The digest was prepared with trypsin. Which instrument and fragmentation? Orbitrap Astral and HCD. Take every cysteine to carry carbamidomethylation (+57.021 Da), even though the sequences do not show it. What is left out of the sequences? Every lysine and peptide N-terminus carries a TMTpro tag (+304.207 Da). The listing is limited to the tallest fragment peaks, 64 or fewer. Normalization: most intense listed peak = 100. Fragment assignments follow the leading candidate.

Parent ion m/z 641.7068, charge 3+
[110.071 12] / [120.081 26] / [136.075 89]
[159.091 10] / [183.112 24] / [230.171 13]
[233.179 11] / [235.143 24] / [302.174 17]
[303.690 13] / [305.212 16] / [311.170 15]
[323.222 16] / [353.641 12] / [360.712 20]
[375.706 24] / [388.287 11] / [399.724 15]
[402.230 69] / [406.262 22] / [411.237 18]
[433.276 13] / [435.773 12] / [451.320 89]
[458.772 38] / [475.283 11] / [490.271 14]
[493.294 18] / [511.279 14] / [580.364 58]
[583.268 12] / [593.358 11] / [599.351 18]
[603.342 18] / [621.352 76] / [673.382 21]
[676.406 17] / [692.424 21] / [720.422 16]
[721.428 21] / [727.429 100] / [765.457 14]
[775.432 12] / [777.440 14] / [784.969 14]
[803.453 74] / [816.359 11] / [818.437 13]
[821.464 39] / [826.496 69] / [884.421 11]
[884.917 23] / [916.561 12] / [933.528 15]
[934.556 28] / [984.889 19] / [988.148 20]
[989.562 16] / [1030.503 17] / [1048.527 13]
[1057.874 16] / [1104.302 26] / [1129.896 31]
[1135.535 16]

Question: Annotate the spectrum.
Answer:
451.320 → y1
580.364 → y2
727.429 → y3
826.496 → y4
989.562 → y5
406.262 → b1
493.294 → b2
621.352 → b3
720.422 → b4
821.464 → b5
934.556 → b6
475.283 → b2-H2O
603.342 → b3-H2O
803.453 → b5-H2O
593.358 → a3
692.424 → a4
120.081 → immonium F
136.075 → immonium Y
305.212 → cleaved tag

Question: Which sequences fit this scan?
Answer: TSQVTLYVFEK - almost certain, 99%

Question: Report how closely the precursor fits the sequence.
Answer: A theoretical m/z of 641.7076 puts the error at -1.3 ppm.

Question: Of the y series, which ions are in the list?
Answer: y1, y2, y3, y4 and y5.